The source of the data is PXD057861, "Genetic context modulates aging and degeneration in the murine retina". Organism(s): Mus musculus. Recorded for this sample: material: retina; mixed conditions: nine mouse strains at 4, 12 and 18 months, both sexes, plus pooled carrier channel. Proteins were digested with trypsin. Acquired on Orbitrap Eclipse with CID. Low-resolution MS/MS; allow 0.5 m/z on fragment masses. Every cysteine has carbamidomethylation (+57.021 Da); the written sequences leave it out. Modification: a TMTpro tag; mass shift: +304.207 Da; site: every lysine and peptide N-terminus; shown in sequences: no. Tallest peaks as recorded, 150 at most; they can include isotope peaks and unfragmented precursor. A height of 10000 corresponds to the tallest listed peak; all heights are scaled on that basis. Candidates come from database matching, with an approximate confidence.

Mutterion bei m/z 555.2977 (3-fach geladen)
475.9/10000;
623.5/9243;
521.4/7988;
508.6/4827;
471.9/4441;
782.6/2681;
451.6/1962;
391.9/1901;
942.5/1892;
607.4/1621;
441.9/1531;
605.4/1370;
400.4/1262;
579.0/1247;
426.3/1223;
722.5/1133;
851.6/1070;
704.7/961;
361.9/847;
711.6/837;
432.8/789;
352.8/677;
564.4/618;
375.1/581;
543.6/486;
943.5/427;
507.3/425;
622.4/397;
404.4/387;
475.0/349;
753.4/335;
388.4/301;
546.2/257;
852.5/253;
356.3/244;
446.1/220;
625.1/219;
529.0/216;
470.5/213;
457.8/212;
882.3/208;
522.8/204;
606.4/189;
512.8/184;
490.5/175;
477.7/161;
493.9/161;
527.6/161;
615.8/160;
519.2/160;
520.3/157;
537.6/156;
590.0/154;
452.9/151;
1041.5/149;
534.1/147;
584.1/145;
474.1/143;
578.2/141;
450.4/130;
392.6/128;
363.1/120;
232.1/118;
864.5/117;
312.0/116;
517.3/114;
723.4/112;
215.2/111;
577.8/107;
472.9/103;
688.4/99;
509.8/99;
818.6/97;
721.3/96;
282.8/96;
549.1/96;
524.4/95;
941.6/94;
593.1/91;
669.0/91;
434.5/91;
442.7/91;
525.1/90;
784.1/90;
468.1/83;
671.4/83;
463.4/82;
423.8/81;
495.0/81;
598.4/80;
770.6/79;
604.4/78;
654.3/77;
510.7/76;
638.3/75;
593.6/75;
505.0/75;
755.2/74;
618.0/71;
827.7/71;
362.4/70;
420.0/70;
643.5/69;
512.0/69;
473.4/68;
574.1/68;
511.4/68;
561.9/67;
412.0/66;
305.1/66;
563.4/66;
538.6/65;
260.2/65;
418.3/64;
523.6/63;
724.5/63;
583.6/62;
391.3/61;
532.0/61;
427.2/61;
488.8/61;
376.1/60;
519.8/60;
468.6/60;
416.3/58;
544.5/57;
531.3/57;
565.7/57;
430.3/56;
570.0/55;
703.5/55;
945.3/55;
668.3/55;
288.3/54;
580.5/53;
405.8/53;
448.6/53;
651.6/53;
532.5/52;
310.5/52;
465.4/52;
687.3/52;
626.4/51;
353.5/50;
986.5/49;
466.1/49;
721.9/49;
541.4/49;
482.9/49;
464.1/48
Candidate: VCFACVDGK
Conf.: confident
Modifications: only the fixed ones | Formula: C60[13C]14H120N14[15N]4O20S2 | Monoisotopic mass: 1662.8719 Da | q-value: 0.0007 | Neutral mass: 1662.871 Da | Termini: one end was not made by the enzyme
Ions assigned: 361.9 y4++, 391.9 b4++, 404.4 b1, 432.8 y5-H2O++, 441.9 y5++, 451.6 y1, 471.9 b5++, 508.6 y2, 521.4 b6++, 564.4 b2, 579.0 b7++, 605.4 y3-H2O, 606.4 y3-H2O 13C, 607.4 b8++, 623.5 y3, 711.6 b3, 722.5 y4, 723.4 y4 13C, 782.6 b4, 942.5 b5, 943.5 b5 13C